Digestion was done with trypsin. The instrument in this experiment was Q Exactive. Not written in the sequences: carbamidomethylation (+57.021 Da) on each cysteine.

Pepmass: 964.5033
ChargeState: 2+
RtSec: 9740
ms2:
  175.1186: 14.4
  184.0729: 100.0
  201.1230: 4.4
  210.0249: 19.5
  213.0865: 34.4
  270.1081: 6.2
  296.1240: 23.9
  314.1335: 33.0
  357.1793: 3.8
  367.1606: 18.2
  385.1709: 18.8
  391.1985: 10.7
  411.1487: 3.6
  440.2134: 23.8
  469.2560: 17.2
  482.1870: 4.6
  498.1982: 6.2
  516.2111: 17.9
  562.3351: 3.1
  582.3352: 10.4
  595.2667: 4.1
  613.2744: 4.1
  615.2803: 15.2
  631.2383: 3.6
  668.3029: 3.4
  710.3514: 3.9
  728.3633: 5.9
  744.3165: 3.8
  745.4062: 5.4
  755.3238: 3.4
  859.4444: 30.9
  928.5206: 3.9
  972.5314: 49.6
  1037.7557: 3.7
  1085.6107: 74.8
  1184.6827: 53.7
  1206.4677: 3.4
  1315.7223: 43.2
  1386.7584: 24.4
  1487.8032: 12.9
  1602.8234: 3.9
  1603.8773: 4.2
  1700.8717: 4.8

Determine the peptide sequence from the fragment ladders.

Precursor record: m/z 964.5033 | charge 2+ | neutral mass 1926.992 Da.

y ladder from the C-terminus, baseline water + proton = 19.018:
y1 175.1186: +156.1008 = R
y3 469.2560: +294.1374 = tentatively F + F
y4 582.3352: +113.0792 = L/I
y5 745.4062: +163.0710 = Y
y6 859.4444: +114.0382 = N
y7 972.5314: +113.0870 = L/I
y8 1085.6107: +113.0793 = L/I
y9 1184.6827: +99.0720 = V
y10 1315.7223: +131.0396 = M
y11 1386.7584: +71.0361 = A
y12 1487.8032: +101.0448 = T
y13 1602.8234: +115.0202 = D
From the end of the y ladder to the whole peptide (MH+): 325.18 = an unread stretch

b ions, from the N-terminus, starting at a proton (1.007):
b? 613.2744: +612.2671 = an unread stretch
b? 744.3165: +131.0421 = M

These steps get as far as [325.18]DTAMVLLNYL[294.1374]R, leaving the gaps open. L = Leu or Ile.

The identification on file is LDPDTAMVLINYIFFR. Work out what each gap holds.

LDP weighs 325.164, for the gap of 325.18.
FF weighs 294.137, for the gap of 294.1374.
The peptide's calculated mass is 1926.991 Da.

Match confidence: very high
Annotated peaks:
175.1186	y1
469.2560	y3
582.3352	y4
745.4062	y5
859.4444	y6
972.5314	y7
1085.6107	y8
1184.6827	y9
1315.7223	y10
1386.7584	y11
1487.8032	y12
1602.8234	y13
613.2744	b6
744.3165	b7
595.2667	b6-H2O
201.1230	a2
213.0865	internal-DP
296.1240	internal-PDT-H2O
314.1335	internal-PDT
385.1709	internal-PDTA
391.1985	internal-INY
516.2111	internal-PDTAM
615.2803	internal-PDTAMV